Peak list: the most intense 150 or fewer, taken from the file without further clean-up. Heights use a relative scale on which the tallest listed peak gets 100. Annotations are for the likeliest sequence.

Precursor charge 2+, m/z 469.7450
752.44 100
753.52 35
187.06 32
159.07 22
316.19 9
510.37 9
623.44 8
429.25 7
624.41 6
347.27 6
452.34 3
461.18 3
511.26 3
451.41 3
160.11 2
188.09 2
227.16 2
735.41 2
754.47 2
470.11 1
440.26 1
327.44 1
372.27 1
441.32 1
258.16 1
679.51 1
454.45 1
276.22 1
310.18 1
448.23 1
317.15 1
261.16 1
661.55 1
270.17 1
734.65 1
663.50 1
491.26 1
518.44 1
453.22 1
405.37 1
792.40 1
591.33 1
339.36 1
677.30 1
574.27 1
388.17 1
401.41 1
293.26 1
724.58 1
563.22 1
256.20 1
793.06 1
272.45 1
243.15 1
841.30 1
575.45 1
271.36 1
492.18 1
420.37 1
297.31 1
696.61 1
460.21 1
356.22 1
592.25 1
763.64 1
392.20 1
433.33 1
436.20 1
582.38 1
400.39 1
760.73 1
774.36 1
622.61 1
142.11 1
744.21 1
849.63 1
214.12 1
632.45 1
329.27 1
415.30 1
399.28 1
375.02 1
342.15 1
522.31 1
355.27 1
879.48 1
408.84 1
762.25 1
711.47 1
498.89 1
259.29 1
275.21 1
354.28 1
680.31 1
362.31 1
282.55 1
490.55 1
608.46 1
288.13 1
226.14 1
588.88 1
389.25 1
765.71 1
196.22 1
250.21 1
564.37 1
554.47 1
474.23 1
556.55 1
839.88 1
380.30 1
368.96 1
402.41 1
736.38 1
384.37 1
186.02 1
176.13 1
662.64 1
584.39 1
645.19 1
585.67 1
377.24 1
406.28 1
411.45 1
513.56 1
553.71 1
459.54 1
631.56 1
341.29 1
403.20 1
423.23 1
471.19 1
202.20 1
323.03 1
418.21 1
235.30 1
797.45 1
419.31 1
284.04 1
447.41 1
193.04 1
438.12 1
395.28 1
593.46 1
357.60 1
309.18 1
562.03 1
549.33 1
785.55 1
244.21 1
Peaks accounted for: 159.07: a2; 187.06: b2; 316.19: b3; 347.27: y3; 429.25: b4; 510.37: y4; 511.26: y4 M+1; 623.44: y5; 752.44: y6; 753.52: y6 M+1
Match: SVELYAEK, 99%
Elemental formula: C42H67N9O15
Matched intensity: 70%
Bond coverage: 4 of 7
Precursor neutral mass: 937.475 Da
Cleavage: one end was not made by the enzyme
Residues the ladder does not order: S1-V2, A6-K8

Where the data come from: The sample was prepared from Rattus norvegicus. Experimental condition: strain: CHO; material: cells; genotype: stable expression of RNG140-GFP; treatment: anti-GFP immunoprecipitation; extract: immunoprecipitate, in-gel trypsin digest. The digesting enzyme was trypsin. MS used: LTQ Orbitrap Elite. Fragments were measured at unit resolution, so match them within 0.5 m/z.